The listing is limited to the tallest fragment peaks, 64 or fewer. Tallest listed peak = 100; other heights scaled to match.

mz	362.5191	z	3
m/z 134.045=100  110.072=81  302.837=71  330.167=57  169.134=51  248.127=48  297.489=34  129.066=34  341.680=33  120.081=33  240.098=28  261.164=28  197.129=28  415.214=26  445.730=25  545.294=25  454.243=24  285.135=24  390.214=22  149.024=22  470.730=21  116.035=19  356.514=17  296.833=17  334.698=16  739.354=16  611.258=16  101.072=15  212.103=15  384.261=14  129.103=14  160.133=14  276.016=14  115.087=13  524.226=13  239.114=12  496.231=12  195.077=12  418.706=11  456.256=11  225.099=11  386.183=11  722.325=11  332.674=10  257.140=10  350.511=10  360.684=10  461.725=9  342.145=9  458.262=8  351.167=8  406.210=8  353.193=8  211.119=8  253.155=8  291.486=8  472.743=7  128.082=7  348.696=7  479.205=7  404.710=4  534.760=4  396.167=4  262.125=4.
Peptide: QQFHSKPVD 99%
Mods: none
Formula: C48H72N14O15
Mass error: +4.9 ppm
Bonds covered: 6 of 8
From protein: ATP-dependent RNA helicase DDX42 (DDX42, Q86XP3)
Taxon: Homo sapiens
Neutral mass: 1084.535 Da
Stretches of unproven order: P7-V8
Matched peaks: 101.072 is a1 | 110.072 is immonium H | 116.035 is y1-H2O | 120.081 is immonium F | 134.045 is y1 | 169.134 is int PV-CO | 197.129 is int PV | 225.099 is int HS | 239.114 is b2-H2O | 240.098 is b2-NH3 | 257.140 is int FH-CO | 262.125 is b4-H2O²⁺ | 285.135 is int FH | 330.167 is y3 | 332.674 is y6-H2O²⁺ | 341.680 is y6²⁺ | 353.193 is int HSK | 356.514 is p-H2O³⁺ | 386.183 is b3-H2O | 406.210 is y7-H2O²⁺ | 415.214 is y7²⁺ | 418.706 is b7-NH3²⁺ | 458.262 is y4 | 470.730 is y8-NH3²⁺ | 524.226 is b4-NH3 | 545.294 is y5 | 611.258 is b5-NH3 | 739.354 is b6-NH3

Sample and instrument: The sample was taken from Homo sapiens. Sample conditions: strain: SH-SY5Y; material: cells; genotype: tetracycline-inducible TrkA expression, induced; treatment: NGF, unstimulated control (SILAC mix); method: Q Exactive, triple SILAC labelling; extract: phosphopeptides, SCX fractionation and TiO2 enrichment; silac time points: 0, 10, 45 min; fraction: SCX S07_S08. Fragmentation type: HCD.